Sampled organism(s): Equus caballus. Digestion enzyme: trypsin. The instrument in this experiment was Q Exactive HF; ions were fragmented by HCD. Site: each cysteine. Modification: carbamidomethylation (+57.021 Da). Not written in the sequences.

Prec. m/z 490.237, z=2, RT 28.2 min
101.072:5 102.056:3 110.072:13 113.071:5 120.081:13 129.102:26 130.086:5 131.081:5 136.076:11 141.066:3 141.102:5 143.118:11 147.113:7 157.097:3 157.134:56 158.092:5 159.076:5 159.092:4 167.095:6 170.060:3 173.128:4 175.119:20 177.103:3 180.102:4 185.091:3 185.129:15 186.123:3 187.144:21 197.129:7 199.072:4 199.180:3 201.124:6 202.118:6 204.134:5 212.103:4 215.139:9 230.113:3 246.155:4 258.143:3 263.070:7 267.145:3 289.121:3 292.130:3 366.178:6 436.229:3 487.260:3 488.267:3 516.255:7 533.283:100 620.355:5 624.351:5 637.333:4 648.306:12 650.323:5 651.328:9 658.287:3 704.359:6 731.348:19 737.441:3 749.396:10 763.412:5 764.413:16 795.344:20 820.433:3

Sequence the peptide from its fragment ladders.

The neutral mass calculated from the precursor m/z 490.237 and charge 2+ is 978.459 Da.

Reading the y ions from the C-terminus, with water plus a proton (19.018) as the start:
y1 175.119: +156.101 = R
y3 436.229: +261.110 = a gap (could be F + N, in either order)
y4 533.283: +97.054 = P
y5 648.306: +115.023 = D
y6 795.344: +147.038 = M(+15.99)
Delta (MH+ - last y): 184.12 = a gap (could be A + L/I, in either order)

b series | from N-terminus | start H+ (1.007):
b2 185.129: +184.122 = a gap (could be A + L/I, in either order)
b ion 658.287: +473.158 = a gap of unknown composition
Between the last b ion and the whole peptide (MH+ - H2O): 303.17 = a gap (could be F + R, in either order)

The complement of y 436.229 lies 114.04 from b 658.287: N
The complement of y 175.119 lies 147.07 from b 658.287: F

So far the sequence reads <gap 184.122>M(ox)DPNFR, with masses in place of the unread parts.

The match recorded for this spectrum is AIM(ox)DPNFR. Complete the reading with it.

AI weighs 184.121, for the gap of 184.122.
Its calculated mass is 978.459 Da, and the precursor gives 978.459.

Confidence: 99%
Peak assignments:
| m/z | ion |
|---|---|
| 533.283 | y4 |
| 157.134 | a2 |
| 795.344 | y6 |
| 175.119 | y1 |
| 731.348 | y6-CH4SO |
| 185.129 | b2 |
| 120.081 | immonium F |
| 648.306 | y5 |
| 263.070 | internal M(ox)D |
| 516.255 | y4-NH3 |
| 158.092 | y1-NH3 |
| 212.103 | internal PN |
| 658.287 | b6 |
| 436.229 | y3 |
| 267.145 | y4²⁺ |